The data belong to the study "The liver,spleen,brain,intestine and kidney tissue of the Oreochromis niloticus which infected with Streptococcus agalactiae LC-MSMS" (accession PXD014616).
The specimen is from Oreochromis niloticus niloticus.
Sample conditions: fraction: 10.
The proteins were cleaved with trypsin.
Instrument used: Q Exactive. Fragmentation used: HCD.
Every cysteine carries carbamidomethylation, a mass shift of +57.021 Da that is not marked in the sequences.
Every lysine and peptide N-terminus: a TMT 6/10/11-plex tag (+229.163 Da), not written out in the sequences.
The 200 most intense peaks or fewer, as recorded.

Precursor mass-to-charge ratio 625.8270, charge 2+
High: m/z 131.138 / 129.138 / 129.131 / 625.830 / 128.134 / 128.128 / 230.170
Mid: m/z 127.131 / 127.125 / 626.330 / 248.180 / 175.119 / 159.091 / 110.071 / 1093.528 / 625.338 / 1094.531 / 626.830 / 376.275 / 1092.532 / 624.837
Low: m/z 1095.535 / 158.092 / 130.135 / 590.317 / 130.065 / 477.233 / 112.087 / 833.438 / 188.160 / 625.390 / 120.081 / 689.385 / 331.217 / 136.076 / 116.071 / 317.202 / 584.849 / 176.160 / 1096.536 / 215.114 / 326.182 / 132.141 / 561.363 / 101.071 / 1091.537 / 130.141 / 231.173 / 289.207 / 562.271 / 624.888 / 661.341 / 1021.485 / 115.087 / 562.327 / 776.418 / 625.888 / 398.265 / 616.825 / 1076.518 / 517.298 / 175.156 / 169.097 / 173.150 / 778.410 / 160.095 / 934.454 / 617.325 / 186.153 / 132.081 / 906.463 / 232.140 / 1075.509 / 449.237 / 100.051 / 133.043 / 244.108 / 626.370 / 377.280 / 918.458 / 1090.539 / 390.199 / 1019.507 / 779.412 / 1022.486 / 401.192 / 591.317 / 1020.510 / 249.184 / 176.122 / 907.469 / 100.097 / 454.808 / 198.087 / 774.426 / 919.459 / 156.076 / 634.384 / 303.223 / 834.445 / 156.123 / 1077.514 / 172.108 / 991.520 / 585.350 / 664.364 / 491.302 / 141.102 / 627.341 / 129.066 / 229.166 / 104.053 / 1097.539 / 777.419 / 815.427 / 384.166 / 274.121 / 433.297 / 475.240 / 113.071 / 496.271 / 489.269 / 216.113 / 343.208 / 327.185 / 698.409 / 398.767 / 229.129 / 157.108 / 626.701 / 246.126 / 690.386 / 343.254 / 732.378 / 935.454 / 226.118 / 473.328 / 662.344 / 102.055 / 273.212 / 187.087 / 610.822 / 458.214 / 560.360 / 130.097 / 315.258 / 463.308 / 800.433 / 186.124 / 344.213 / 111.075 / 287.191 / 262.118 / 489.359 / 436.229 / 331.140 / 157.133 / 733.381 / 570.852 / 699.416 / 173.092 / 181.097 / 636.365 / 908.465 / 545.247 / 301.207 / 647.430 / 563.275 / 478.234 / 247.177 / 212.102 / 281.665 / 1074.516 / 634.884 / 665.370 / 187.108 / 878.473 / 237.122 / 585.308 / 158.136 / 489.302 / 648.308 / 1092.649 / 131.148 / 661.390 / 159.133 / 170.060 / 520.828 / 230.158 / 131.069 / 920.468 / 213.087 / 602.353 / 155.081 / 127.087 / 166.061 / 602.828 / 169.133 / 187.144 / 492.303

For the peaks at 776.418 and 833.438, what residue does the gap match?
The match is glycine (G): gap 57.020, residue mass 57.021.

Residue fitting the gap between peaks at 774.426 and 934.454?
The interval measures 160.028 and matches cysteine (C) with carbamidomethylation, residue mass 160.031.

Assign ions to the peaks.
ion	m/z
y1	175.119
y2	232.140
y4	475.240
y5	562.271
y6	661.341
y7	774.426
y8	934.454
b1	317.202
b2	477.233
b3	590.317
b4	689.385
b5	776.418
b6	833.438
y1-18	157.108
y1-17	158.092
y2-17	215.114
y3-17	401.192
y4-17	458.214
y5-17	545.247
b6-18	815.427
a1	289.207
a2	449.237
a3	562.327
a4	661.390
prec-18(2+)	616.825
prec(2+)	625.830
internal SGW	331.140
Imm-R-17	112.087
Imm-C(cam)	133.043
Imm-W	159.091
whole tag	230.170
reporter	127.125
reporter	127.131
reporter	128.128
reporter	128.134
reporter	129.131
reporter	129.138
reporter	130.135
reporter	130.141
reporter	131.138
reporter	131.148
reporter isotope	132.141
Imm-W isotope	160.095
y1 isotope	176.122
whole tag isotope	231.173
b2 isotope	478.234
y5 isotope	563.275
b3 isotope	591.317
prec-18(2+) isotope	617.325
prec(2+) isotope	626.330
prec(2+) 2nd isotope	626.830
y6 isotope	662.344
b4 isotope	690.386
b5 isotope	777.419
b6 isotope	834.445
y8 isotope	935.454

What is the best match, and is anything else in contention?
#1 SCIVSGWGR	firm, 99%

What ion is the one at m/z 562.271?
It is y5 at m/z 562.271: the last 5 residues (SGWGR), charge 1+.

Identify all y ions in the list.
y1, y2, y4, y5, y6, y7 and y8.

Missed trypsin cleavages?
No.